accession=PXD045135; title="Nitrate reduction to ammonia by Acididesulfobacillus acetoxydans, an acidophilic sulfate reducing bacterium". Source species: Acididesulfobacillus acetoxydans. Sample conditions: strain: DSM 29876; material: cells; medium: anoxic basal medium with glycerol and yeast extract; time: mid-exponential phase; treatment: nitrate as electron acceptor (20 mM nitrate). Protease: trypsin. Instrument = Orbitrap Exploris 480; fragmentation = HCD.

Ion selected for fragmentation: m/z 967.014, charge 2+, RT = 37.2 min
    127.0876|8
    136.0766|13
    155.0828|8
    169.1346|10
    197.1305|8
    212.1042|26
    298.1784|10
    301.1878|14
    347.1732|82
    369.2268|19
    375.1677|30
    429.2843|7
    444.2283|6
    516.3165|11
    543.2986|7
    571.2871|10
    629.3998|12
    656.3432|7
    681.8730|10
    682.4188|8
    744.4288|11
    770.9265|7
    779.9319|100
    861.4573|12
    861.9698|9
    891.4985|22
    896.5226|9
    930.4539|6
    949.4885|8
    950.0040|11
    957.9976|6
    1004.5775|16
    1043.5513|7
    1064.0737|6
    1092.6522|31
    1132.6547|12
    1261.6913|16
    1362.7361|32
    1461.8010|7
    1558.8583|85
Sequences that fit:
1. GPGYPVTEQLFDISKGPK (secure)
Molecular formula: C89H137N21O27
Intensity explained: 82%
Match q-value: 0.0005
Source protein: Cytochrome-c oxidase (DEACI_0711, A0A8S0WEF1)
Position in protein: 460-477
Stretches of unproven order: G1-P2, G16-K18
Fragment assignments: 301.1878 y3 | 429.2843 y4 | 516.3165 y5 | 629.3998 y6 | 744.4288 y7 | 891.4985 y8 | 1004.5775 y9 | 1132.6547 y10 | 1261.6913 y11 | 1362.7361 y12 | 681.8730 y12 2+ | 1461.8010 y13 | 1558.8583 y14 | 779.9319 y14 2+ | 861.4573 y15 2+ | 155.0828 b2 | 212.1042 b3 | 375.1677 b4 | 571.2871 b6 | 770.9265 y14-H2O 2+ | 127.0876 a2 | 347.1732 a4 | 543.2986 a6 | 957.9976 p-H2O 2+ | 169.1346 int. PV-CO | 197.1305 int. PV | 298.1784 int. PVT | 136.0766 imm. Y